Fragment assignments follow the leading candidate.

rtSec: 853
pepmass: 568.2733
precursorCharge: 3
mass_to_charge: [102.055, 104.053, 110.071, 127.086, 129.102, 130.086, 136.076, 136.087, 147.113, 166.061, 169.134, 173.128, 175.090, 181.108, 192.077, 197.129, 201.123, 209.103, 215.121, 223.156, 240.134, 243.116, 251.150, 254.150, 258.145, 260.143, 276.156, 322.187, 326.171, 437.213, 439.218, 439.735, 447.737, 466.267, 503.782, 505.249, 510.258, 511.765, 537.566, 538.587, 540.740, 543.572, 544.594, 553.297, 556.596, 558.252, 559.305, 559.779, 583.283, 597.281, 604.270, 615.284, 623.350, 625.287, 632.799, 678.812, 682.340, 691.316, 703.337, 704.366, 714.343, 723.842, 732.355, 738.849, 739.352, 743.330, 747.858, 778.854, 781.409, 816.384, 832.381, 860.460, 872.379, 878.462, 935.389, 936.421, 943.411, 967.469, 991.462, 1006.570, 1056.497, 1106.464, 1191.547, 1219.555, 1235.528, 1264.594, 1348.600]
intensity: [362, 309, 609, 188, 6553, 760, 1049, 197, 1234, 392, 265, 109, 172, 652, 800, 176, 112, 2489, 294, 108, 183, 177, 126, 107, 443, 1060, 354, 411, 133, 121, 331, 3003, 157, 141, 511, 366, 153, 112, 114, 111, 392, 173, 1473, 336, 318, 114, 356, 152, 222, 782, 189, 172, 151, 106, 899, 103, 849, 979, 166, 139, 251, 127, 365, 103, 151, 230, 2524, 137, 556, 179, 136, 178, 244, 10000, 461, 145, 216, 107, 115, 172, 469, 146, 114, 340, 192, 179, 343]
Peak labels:
m/z 102.055: imm E
m/z 110.071: imm H
m/z 129.102: y1-H2O
m/z 130.086: y1-NH3
m/z 136.076: imm Y
m/z 147.113: y1
m/z 181.108: a2
m/z 209.103: b2
m/z 258.145: y2-H2O
m/z 276.156: y2
m/z 322.187: b3
m/z 437.213: b4
m/z 439.218: y3
m/z 447.737: y7++
m/z 505.249: y8++
m/z 510.258: y4
m/z 540.740: b9++
m/z 544.594: y13+++
m/z 597.281: b10++
m/z 625.287: y10-NH3++
m/z 632.799: b11++
m/z 691.316: y11++
m/z 738.849: y12-H2O++
m/z 739.352: y12-H2O++ isotope
m/z 747.858: y12++
m/z 778.854: b13++
m/z 816.384: y13++
m/z 1264.594: b11
Top hit: AHLDQEDRDLAYEK, 0.99
Modified residues: none
Theoretical neutral mass: 1701.7958 Da
Intensity explained: 47%
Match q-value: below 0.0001
From protein: DUF2797 domain-containing protein (Celly_1933, F0RD55)
Protein positions: 85-98
Stretches of unproven order: Q5-E6, R8-D9

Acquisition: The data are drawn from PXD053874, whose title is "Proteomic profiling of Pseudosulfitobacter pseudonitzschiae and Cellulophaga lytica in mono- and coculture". Species in the dataset: Cellulophaga lytica and Pseudosulfitobacter pseudonitzschiae. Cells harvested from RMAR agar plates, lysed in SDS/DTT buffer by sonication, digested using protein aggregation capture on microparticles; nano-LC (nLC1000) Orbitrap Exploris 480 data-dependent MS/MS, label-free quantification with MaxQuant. Conditions of this sample: material: cells from agar colonies; medium: RMAR agar (1.2% agar). Cleavage enzyme: trypsin. Mass spectrometer Orbitrap Exploris 480, fragmentation HCD.